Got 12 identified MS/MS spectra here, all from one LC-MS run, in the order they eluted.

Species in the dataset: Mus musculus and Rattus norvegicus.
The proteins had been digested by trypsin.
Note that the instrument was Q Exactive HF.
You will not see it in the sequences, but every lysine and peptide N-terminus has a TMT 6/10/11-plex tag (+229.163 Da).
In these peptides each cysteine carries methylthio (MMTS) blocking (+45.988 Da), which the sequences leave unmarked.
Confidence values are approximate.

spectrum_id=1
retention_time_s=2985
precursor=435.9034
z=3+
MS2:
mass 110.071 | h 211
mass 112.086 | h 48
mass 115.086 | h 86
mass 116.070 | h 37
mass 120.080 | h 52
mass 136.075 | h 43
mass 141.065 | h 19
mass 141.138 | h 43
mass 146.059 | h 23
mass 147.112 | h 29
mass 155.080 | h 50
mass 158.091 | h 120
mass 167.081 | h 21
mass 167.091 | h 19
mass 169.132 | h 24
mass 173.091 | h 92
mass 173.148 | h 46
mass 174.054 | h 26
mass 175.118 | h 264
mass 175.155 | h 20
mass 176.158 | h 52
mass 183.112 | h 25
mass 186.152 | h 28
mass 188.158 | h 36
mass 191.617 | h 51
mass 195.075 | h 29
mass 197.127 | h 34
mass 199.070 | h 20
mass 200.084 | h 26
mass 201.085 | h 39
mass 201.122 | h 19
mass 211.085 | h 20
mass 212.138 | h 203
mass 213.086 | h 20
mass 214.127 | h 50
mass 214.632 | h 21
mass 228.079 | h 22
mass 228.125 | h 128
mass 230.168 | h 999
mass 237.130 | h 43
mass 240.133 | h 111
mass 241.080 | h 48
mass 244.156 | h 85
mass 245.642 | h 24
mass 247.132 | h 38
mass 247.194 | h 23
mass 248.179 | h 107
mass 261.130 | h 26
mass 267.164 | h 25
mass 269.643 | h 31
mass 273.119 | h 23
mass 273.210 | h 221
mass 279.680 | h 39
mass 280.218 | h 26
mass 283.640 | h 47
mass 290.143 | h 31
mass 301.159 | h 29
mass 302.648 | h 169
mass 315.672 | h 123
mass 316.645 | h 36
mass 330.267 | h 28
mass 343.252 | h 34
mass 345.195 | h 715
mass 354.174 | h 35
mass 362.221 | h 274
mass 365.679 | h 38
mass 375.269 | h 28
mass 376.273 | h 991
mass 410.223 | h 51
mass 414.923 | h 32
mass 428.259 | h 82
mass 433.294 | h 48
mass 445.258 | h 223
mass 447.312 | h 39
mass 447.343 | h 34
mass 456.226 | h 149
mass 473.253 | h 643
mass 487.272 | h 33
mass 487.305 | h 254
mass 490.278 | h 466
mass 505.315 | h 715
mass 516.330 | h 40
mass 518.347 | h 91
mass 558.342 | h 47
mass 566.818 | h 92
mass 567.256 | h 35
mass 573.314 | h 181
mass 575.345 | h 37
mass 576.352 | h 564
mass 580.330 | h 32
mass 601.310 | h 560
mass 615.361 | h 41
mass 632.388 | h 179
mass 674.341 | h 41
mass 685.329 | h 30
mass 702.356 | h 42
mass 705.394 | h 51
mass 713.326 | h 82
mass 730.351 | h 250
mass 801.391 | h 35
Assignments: 230.168 (intact tag), 376.273 (y1), 345.195 (b1), 505.315 (y2), 473.253 (b2), 576.352 (y3), 601.310 (b3), 487.305 (y2-H2O), 730.351 (b4), 445.258 (a2), 573.314 (a3), 456.226 (b2-NH3), 173.091 (EA-CO internal), 244.156 (y2-H2O++), 713.326 (b4-NH3), 705.394 (y4), 558.342 (y3-H2O), 702.356 (a4), 201.085 (EA internal), 801.391 (b5)
Best candidate: DQQEAEK, probability 0.99
Molecular formula: C49[13C]8H94N12[15N]2O20

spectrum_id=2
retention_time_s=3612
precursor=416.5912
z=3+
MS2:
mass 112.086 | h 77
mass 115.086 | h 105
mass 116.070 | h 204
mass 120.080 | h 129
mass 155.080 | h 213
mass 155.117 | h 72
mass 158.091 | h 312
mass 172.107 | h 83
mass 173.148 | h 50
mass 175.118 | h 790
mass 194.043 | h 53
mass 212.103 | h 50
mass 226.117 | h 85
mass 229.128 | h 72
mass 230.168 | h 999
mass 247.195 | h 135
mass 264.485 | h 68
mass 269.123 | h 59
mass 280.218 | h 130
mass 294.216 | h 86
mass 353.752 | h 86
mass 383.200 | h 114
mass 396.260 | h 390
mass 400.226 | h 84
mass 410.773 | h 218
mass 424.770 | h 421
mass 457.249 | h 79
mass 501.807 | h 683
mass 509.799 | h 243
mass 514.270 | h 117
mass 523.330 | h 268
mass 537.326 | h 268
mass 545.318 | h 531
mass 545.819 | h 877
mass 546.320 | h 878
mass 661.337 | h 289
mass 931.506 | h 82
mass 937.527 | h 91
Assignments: 230.168 (intact tag), 175.118 (y1), 501.807 (b6++), 424.770 (b4++), 396.260 (b3++), 158.091 (y1-NH3), 661.337 (y7), 537.326 (b7++), 155.080 (GP internal), 120.080 (imm. F), 514.270 (y6), 383.200 (y4-NH3), 294.216 (b1++), 226.117 (PGA internal), 400.226 (y4), 457.249 (y5), 112.086 (imm. R-NH3), 229.128 (y5++), 269.123 (GGPG internal), 212.103 (GGP internal)
Best candidate: KFGGPGAR, probability 0.99
Molecular formula: C51[13C]8H96N14[15N]2O13

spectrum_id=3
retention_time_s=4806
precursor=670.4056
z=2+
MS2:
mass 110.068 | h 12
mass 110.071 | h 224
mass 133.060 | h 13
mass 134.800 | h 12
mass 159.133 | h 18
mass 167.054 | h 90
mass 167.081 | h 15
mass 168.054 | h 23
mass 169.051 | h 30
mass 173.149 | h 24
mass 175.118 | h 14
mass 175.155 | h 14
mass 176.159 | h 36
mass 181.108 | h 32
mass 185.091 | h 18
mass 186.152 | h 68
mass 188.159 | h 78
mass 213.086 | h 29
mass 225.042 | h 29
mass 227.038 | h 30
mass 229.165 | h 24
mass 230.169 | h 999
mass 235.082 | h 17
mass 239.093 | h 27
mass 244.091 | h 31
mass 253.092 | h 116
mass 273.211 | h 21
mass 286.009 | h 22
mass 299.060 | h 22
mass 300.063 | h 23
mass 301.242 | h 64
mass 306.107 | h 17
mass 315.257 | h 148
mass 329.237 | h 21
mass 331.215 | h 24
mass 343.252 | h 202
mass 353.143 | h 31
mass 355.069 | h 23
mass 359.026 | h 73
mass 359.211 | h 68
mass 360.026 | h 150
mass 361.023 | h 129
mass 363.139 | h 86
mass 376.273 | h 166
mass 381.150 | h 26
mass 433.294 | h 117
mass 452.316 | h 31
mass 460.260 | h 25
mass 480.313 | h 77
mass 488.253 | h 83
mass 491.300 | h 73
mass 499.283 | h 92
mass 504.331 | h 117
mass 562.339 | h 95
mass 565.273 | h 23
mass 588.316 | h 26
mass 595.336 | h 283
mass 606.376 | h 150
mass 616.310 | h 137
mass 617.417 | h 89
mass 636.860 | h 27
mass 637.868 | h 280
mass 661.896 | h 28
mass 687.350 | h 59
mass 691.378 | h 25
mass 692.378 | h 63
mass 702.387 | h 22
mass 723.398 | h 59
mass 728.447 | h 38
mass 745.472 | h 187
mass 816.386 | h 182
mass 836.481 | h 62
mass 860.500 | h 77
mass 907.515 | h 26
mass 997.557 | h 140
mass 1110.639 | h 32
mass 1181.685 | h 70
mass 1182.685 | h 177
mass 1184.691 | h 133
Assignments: 230.169 (intact tag), 595.336 (b3), 110.071 (imm. H), 343.252 (b1), 745.472 (y5), 376.273 (y1), 315.257 (a1), 997.557 (y7), 433.294 (y2), 504.331 (y3), 499.283 (y7++), 617.417 (y4), 860.500 (y6), 480.313 (b2), 836.481 (b5), 723.398 (b4), 728.447 (y5-NH3), 452.316 (a2), 661.896 (precursor-NH3++), 907.515 (b6), 381.150 (HDQ internal)
Best candidate: LHDQLAGK, probability 0.99
Molecular formula: C54[13C]8H104N14[15N]2O16
Likely interfering peptide: EEQAEPDGTEEADK/3 at m/z 669.32, with 488.253 (b2), 491.300 (y2), 562.339 (y3), 616.310 (b3), 687.350 (b4), 691.378 (y4), 816.386 (b5)

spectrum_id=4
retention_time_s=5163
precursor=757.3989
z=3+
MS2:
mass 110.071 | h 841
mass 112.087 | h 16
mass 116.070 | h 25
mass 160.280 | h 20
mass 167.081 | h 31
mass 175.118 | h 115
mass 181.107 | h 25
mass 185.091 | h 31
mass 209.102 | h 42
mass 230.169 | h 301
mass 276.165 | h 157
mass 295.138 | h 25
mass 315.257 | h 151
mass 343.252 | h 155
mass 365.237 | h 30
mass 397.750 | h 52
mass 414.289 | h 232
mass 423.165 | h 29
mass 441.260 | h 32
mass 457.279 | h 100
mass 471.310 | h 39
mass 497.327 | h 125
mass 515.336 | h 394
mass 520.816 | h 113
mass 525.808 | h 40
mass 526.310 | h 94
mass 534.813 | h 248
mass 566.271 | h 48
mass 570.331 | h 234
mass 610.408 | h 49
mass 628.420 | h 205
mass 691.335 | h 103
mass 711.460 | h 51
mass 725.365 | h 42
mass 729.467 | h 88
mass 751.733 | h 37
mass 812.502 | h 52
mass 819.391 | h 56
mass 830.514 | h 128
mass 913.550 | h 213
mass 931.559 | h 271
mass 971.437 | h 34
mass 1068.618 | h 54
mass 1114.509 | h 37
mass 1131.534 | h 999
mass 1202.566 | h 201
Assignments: 1131.534 (y10), 110.071 (imm. H), 515.336 (b3), 230.169 (intact tag), 931.559 (b7), 534.813 (b8++), 570.331 (b9++), 414.289 (b2), 913.550 (b7-H2O), 628.420 (b4), 1202.566 (y11), 276.165 (y2), 343.252 (b1), 315.257 (a1), 830.514 (b6), 497.327 (b3-H2O), 175.118 (y1), 691.335 (y6), 729.467 (b5), 819.391 (y7), 1068.618 (b8), 812.502 (b6-H2O), 711.460 (b5-H2O), 610.408 (b4-H2O), 566.271 (y10++), 209.102 (HA internal), 525.808 (b8-H2O++), 1114.509 (y10-NH3), 167.081 (PS-H2O internal), 185.091 (PS internal), 181.107 (HA-CO internal), 112.087 (imm. R-NH3)
Best candidate: IATITTTHAPSQQGTQETR, probability 0.99
Molecular formula: C92[13C]4H161N28[15N]O34

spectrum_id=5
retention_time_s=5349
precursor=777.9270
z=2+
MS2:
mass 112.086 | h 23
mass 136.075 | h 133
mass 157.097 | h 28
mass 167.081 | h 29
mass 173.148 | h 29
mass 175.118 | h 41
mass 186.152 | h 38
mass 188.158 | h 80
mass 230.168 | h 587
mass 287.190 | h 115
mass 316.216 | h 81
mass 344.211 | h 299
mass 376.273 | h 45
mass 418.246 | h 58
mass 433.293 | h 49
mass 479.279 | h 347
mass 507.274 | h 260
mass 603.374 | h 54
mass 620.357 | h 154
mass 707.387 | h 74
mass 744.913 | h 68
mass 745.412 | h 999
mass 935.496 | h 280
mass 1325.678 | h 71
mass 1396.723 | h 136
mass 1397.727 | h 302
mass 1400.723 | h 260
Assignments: 230.168 (intact tag), 479.279 (a3), 344.211 (b2), 935.496 (y7), 507.274 (b3), 620.357 (b4), 136.075 (imm. Y), 287.190 (b1), 316.216 (a2), 707.387 (b5), 433.293 (y2), 376.273 (y1)
Best candidate: GGYISGEQTGK, probability 0.99
Molecular formula: C62[13C]8H113N15[15N]2O22

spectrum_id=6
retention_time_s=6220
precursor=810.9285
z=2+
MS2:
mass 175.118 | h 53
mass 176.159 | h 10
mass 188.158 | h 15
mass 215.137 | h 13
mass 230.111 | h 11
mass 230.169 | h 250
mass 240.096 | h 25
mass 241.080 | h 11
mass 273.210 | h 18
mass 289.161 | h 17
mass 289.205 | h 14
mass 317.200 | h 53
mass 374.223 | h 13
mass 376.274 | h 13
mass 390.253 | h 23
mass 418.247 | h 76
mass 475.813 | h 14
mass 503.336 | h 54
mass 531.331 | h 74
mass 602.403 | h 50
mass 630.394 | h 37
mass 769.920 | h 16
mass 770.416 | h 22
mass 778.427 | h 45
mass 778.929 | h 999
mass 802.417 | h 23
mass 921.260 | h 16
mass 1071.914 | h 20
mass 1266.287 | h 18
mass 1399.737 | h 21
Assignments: 778.929 (precursor-CH4SO++), 230.169 (intact tag), 418.247 (b2), 531.331 (b3), 503.336 (a3), 317.200 (b1), 175.118 (y1), 602.403 (a4), 630.394 (b4), 390.253 (a2), 802.417 (precursor-NH3++), 289.161 (y2), 289.205 (a1)
Best candidate: STLVM(+15.99)GIQQENR, probability 0.99
Molecular formula: C64[13C]4H118N19[15N]O23S

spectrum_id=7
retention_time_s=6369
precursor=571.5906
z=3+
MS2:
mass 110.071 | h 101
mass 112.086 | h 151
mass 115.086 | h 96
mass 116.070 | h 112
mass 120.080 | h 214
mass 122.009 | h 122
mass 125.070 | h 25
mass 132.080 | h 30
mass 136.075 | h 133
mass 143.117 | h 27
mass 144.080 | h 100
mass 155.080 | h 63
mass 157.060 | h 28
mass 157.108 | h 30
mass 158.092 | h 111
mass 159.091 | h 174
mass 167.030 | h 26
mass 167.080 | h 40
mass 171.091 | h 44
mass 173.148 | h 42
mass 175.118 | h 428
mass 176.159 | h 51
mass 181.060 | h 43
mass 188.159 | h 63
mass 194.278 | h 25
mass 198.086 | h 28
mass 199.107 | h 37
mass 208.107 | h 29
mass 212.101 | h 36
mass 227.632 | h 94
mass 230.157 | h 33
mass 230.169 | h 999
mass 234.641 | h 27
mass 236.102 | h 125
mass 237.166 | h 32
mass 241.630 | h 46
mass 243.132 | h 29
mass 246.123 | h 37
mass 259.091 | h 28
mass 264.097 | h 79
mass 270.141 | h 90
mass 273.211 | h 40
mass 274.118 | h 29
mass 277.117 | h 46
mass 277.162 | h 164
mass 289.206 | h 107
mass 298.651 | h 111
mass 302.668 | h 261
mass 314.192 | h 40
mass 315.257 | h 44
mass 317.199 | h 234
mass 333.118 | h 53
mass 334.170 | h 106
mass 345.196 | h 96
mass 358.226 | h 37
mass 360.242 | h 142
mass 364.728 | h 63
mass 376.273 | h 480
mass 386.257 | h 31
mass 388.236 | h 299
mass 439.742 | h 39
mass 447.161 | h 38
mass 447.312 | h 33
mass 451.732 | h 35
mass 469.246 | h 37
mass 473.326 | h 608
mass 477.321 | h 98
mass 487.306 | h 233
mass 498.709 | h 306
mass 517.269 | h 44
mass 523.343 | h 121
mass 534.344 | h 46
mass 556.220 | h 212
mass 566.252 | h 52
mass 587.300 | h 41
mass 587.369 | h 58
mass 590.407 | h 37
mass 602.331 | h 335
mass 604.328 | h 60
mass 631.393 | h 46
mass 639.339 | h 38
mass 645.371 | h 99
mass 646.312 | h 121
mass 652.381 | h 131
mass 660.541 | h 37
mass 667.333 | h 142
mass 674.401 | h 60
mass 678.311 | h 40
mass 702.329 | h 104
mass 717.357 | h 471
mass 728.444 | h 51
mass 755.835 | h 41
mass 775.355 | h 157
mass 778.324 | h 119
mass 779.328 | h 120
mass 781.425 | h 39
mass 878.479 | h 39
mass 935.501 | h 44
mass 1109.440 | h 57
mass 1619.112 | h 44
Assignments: 230.169 (intact tag), 717.357 (b5), 175.118 (y1), 602.331 (b4), 498.709 (y7++), 388.236 (b2), 302.668 (y4++), 317.199 (b1), 487.306 (b3), 556.220 (y8++), 159.091 (imm. W), 112.086 (imm. R-NH3), 360.242 (a2), 158.092 (y1-NH3), 289.206 (a1), 702.329 (y5-NH3), 604.328 (y4), 1109.440 (b8), 587.300 (y4-NH3), 314.192 (y2-NH3), 157.108 (y1-H2O)
Best candidate: SAVDDCQDSWRR, probability 0.99
Molecular formula: C66[13C]4H110N21[15N]O24S2
Likely interfering peptide: DHGGALGPEEFK/3 at m/z 572.31, with 376.273 (y1), 523.343 (y2), 652.381 (y3), 667.333 (b5), 781.425 (y4), 878.479 (y5), 935.501 (y6)

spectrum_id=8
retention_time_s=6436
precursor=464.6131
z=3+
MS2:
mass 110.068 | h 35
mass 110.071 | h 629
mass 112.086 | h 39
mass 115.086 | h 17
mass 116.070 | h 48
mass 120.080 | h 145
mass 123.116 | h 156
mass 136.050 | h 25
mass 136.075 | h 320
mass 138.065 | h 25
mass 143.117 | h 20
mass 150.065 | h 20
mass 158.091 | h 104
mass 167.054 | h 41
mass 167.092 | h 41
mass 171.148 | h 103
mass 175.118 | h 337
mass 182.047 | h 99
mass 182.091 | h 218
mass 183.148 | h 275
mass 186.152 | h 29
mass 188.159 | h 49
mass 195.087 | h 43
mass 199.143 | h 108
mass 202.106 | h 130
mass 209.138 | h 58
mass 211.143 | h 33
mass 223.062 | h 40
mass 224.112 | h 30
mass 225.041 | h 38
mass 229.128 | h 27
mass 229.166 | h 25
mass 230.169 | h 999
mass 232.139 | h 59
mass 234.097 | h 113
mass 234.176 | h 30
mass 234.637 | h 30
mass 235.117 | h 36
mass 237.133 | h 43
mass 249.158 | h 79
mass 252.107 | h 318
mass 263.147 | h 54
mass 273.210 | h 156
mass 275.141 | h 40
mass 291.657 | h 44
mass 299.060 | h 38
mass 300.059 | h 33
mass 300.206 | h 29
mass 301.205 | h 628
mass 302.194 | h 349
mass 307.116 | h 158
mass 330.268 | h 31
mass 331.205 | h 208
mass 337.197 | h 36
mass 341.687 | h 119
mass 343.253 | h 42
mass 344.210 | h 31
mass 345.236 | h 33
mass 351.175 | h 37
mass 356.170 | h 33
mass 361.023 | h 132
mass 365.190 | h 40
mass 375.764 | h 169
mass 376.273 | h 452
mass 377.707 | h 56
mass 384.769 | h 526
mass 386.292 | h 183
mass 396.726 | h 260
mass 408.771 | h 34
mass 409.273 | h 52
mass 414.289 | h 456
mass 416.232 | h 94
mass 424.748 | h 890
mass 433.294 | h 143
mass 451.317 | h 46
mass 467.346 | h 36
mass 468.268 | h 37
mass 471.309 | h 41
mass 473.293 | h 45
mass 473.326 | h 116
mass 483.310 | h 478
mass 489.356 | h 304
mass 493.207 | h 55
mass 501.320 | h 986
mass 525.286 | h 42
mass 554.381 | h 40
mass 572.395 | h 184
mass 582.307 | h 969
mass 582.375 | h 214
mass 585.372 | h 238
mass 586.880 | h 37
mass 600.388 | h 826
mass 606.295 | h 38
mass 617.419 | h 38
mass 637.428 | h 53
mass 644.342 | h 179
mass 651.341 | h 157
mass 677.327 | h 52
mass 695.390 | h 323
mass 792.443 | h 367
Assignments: 230.169 (intact tag), 501.320 (b3), 582.307 (y6), 600.388 (b4), 110.071 (imm. H), 301.205 (b1), 483.310 (b3-H2O), 414.289 (b2), 792.443 (y8), 175.118 (y1), 695.390 (y7), 252.107 (GGH internal), 183.148 (PL-CO internal), 396.726 (y8++), 582.375 (b4-H2O), 331.205 (y3), 572.395 (a4), 386.292 (a2), 273.210 (a1), 473.326 (a3), 158.091 (y1-NH3), 232.139 (y2), 209.138 (HV-CO internal), 263.147 (y5++), 291.657 (y6++), 195.087 (GH internal), 237.133 (HV internal), 525.286 (y5), 167.092 (GH-CO internal), 365.190 (LGGH internal), 112.086 (imm. R-NH3), 351.175 (GGHV internal), 468.268 (y4), 211.143 (PL internal), 234.637 (y4++)
Best candidate: AISVPLGGHVGR, probability 0.99
Molecular formula: C59[13C]4H107N18[15N]O16

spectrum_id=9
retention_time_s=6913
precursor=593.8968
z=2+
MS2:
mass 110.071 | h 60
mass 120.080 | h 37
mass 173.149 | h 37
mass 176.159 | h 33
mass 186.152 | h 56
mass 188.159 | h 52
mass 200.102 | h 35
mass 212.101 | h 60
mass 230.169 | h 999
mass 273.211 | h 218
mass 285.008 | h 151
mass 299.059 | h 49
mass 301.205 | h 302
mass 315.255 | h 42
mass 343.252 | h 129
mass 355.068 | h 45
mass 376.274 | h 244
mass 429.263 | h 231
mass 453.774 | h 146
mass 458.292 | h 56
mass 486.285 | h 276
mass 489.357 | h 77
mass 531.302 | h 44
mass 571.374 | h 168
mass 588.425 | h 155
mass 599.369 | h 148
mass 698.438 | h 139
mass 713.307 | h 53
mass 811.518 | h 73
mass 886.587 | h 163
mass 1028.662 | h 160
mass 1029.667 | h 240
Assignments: 230.169 (intact tag), 301.205 (b1), 486.285 (b3), 376.274 (y1), 429.263 (b2), 273.211 (a1), 571.374 (a4), 886.587 (y6), 588.425 (y3), 599.369 (b4), 698.438 (b5), 489.357 (y2), 811.518 (b6), 458.292 (a3)
Best candidate: AQGIVLK, probability 0.99
Molecular formula: C49[13C]8H101N11[15N]2O13

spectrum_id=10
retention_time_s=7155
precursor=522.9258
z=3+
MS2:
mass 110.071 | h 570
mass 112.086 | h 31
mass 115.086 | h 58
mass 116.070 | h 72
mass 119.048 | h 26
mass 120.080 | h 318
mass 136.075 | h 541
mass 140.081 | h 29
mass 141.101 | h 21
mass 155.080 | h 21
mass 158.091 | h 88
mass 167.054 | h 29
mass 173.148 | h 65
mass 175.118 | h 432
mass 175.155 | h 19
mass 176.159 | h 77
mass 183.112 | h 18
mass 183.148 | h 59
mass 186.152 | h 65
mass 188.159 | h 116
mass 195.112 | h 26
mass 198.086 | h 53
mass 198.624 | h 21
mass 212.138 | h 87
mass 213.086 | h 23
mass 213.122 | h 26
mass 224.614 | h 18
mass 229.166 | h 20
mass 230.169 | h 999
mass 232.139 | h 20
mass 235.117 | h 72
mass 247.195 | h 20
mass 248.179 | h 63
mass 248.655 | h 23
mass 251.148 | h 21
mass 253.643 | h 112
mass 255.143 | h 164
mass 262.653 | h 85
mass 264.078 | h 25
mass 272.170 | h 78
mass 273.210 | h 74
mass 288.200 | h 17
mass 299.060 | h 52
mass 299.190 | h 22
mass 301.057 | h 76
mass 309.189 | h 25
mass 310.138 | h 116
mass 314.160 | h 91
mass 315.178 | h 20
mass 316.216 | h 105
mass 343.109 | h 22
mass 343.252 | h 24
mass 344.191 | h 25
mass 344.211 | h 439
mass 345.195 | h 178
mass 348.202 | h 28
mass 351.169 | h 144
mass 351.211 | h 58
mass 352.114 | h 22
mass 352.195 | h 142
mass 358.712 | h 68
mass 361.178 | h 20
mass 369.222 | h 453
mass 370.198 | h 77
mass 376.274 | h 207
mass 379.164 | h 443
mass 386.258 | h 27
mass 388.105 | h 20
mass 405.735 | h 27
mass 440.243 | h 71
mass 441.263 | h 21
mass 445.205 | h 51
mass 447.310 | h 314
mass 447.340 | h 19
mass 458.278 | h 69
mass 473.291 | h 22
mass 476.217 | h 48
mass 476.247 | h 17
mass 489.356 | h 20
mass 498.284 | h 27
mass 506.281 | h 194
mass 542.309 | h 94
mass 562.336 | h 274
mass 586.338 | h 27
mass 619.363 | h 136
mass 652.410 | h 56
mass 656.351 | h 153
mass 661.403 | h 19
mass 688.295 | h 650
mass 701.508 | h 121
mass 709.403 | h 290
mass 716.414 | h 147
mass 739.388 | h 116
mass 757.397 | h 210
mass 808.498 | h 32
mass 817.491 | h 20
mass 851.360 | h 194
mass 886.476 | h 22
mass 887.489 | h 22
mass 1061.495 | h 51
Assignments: 230.169 (intact tag), 688.295 (b4), 110.071 (imm. H), 136.075 (imm. Y), 369.222 (y3), 379.164 (b1), 175.118 (y1), 506.281 (y4), 851.360 (b5), 255.143 (y2-NH3), 716.414 (y6), 351.169 (a1), 352.195 (y3-NH3), 619.363 (y5), 310.138 (PPD internal), 253.643 (y4++), 542.309 (PIHPP internal), 158.091 (y1-NH3), 272.170 (y2), 235.117 (HP internal), 440.243 (y7++), 358.712 (y6++), 351.211 (y3-H2O), 1061.495 (b7), 476.217 (b2), 112.086 (imm. R-NH3), 348.202 (PIH internal), 195.112 (PP internal), 213.086 (PD internal), 251.148 (IH internal)
Best candidate: CPPDYPIHPPR, probability 0.99
Molecular formula: C68[13C]4H108N17[15N]O17S2

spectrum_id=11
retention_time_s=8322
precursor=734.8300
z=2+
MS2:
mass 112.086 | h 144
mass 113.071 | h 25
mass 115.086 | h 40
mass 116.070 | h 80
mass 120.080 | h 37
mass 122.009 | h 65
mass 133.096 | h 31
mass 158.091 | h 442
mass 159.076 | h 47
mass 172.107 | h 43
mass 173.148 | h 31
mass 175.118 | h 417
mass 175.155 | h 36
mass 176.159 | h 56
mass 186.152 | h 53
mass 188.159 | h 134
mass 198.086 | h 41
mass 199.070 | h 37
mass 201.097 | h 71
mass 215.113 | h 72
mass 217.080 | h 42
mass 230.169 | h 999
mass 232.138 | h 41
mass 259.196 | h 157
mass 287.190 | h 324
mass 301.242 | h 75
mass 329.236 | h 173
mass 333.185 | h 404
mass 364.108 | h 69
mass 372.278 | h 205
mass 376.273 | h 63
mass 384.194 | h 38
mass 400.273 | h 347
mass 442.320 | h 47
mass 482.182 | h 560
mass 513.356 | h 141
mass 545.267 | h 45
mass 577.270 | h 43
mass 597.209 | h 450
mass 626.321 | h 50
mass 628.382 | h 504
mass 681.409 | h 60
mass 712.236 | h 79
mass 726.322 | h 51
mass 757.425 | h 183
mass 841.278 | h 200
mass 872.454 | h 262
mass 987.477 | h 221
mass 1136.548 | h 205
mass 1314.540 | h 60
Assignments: 230.169 (intact tag), 482.182 (y4), 628.382 (b4), 597.209 (y5), 158.091 (y1-NH3), 175.118 (y1), 400.273 (b2), 287.190 (b1), 872.454 (b6), 987.477 (b7), 372.278 (a2), 841.278 (y7), 757.425 (b5), 259.196 (a1), 112.086 (imm. R-NH3), 513.356 (b3), 712.236 (y6), 215.113 (y2-NH3), 364.108 (y3-NH3), 726.322 (precursor-NH3++), 217.080 (DT internal), 232.138 (y2), 199.070 (DT-H2O internal)
Best candidate: GLLDEDDTCGR, probability 0.99
Molecular formula: C55[13C]4H98N15[15N]O23S2

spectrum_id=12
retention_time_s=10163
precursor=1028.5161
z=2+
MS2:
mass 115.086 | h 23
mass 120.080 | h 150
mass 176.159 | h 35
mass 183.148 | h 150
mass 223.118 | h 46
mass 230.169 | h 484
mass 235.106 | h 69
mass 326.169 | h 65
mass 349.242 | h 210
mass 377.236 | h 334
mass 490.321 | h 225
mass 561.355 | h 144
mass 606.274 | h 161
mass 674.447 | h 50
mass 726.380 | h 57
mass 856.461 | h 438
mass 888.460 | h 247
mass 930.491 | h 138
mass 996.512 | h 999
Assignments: 996.512 (precursor-CH4SO++), 230.169 (intact tag), 377.236 (b1), 888.460 (b14++), 490.321 (b2), 349.242 (a1), 606.274 (y5), 120.080 (imm. F), 561.355 (b3), 326.169 (PLD internal), 674.447 (b4)
Best candidate: FLALM(+15.99)REEGASPLDFD, probability 0.90
Molecular formula: C89[13C]4H143N20[15N]O29S